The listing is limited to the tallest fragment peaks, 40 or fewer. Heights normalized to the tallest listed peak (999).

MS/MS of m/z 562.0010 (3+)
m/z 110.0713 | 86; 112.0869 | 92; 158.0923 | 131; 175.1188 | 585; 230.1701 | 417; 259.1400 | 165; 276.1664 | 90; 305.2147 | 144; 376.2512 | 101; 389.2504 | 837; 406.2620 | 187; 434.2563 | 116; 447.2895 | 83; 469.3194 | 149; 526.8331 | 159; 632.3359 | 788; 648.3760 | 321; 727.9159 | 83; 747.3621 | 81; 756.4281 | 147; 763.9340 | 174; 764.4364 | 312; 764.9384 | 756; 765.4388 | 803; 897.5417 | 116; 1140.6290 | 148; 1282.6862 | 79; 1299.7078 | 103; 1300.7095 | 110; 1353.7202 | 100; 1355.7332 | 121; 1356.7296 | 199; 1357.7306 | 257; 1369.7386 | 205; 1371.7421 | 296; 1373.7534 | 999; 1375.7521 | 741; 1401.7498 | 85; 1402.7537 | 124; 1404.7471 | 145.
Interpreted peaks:
112.09  Imm-R-NH3
158.09  y1-NH3
175.12  y1
259.14  y2-NH3
276.17  y2
305.21  intact tag
389.25  y3
406.26  b1
469.32  b3++
526.83  b4++
632.34  y5
648.38  b6++
747.36  y6
Putative peptide: (tmtpro)-TVK(tmtpro)DQDITR (0.99)
Mods: a TMTpro tag on the N-terminus and a TMTpro tag on K3 | Molecular formula: C60[13C]14H128N16[15N]4O23 | Calculated mass: 1682.9812 Da | Bonds covered: 6 of 8 | Species: Homo sapiens

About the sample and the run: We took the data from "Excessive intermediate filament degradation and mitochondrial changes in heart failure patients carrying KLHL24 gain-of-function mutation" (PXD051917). Species of origin: Homo sapiens. The proteins were cleaved with trypsin. Instrument: Orbitrap Exploris 480, HCD.